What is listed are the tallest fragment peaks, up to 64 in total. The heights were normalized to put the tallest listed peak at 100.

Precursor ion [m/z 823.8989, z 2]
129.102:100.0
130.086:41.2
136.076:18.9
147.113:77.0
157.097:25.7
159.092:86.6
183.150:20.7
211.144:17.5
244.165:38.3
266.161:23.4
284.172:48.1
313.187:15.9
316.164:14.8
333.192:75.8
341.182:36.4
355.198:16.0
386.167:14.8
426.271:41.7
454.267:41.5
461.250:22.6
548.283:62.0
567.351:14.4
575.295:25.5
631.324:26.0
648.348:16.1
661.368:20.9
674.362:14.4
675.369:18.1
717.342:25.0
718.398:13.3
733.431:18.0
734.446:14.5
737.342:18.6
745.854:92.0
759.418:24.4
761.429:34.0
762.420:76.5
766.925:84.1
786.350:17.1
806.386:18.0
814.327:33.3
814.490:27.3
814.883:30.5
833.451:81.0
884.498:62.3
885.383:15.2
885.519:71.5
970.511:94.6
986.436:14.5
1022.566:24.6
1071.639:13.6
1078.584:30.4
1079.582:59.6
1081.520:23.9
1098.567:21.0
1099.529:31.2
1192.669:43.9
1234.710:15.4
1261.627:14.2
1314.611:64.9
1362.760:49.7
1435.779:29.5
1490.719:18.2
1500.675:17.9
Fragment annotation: 147.113 y1 +K | 333.192 y2 +W | 461.250 y4 +GA | 548.283 y5 +S | 661.368 y6 +I | 762.420 y7 +T | 833.451 y8 +A | 970.511 y9 +H | 1098.567 y10 +Q | 1261.627 y11 +Y | 631.324 y11 2+ | 717.342 y13 2+ +GD | 1490.719 y14 +G | 745.854 y14 2+ | 157.097 b2 +GV | 386.167 b5 +GGD | 885.383 b9 | 986.436 b10 +T | 1099.529 b11 +I | 1314.611 b14 +SGA | 1500.675 b15 +W | 130.086 y1-NH3 | 316.164 y2-NH3 | 737.342 y14-NH3 2+ | 1081.520 b11-H2O | 129.102 a2 | 814.883 p-H2O 2+ | 136.076 imm. Y | 159.092 imm. W
Putative peptide: GVGGDYQHATISGAWK (prob. 99%)
Modifications: none
Elemental formula: C73H107N21O23
Precursor error: -1.0 ppm
Matched intensity: 53%
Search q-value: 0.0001
Order not fixed by the main ion series: G1-V2, G4-D5, G13-A14
Looks chimeric with: LPSGVIGHPIVYQHK (2+), giving 211.144 b2 | 284.172 y2 | 355.198 b4 | 454.267 b5 | 567.351 b6 | 575.295 y4 | 674.362 y5 | 761.429 b8 | 884.498 y7 | 1078.584 y9

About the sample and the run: The biological source of the sample is Methylocystis hydrogenophila. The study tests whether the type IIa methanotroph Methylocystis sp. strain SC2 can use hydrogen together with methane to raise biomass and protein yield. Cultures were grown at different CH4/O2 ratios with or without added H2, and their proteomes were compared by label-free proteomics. Sample details: strain: SC2; material: cells. The digest was prepared with trypsin. The instrument in this experiment was Q Exactive.